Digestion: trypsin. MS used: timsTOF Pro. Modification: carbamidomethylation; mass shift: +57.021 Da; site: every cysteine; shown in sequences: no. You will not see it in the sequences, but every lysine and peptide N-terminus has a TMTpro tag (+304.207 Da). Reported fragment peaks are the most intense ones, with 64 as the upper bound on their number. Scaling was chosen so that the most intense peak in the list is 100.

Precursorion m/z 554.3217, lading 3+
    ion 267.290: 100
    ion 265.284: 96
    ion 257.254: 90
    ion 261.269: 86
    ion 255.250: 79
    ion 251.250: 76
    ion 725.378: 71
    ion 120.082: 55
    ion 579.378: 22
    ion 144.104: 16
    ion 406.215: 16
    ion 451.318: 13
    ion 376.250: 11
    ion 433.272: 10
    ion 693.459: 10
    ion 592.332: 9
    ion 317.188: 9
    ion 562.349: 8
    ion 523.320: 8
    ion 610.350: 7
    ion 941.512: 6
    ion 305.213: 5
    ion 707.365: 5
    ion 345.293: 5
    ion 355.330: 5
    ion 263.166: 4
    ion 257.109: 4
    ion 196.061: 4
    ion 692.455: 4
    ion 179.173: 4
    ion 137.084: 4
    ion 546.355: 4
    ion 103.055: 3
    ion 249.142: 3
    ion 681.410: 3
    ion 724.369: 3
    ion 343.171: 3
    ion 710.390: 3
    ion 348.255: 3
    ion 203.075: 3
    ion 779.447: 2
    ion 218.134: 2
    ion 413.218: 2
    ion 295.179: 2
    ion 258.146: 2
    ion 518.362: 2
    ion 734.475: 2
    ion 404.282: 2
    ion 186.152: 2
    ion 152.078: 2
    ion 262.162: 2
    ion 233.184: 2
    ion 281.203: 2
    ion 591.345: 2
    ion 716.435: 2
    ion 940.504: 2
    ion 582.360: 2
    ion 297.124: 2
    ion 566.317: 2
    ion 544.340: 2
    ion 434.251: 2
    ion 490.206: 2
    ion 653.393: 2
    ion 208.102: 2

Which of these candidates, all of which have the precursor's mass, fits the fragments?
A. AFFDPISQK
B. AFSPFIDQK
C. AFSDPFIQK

It's C: AFSDPFIQK. Counting the matched b and y ions gives 4 for A, 5 for B and 7 for C.

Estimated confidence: near certain, 99%
Peak annotations:
120.08,imm. F
305.21,whole tag
348.26,a_1
376.25,b_1
451.32,y_1
523.32,b_2
562.35,y_2-NH3
579.38,y_2
582.36,a_3
592.33,b_3-H2O
610.35,b_3
692.46,y_3
707.37,b_4-H2O
725.38,b_4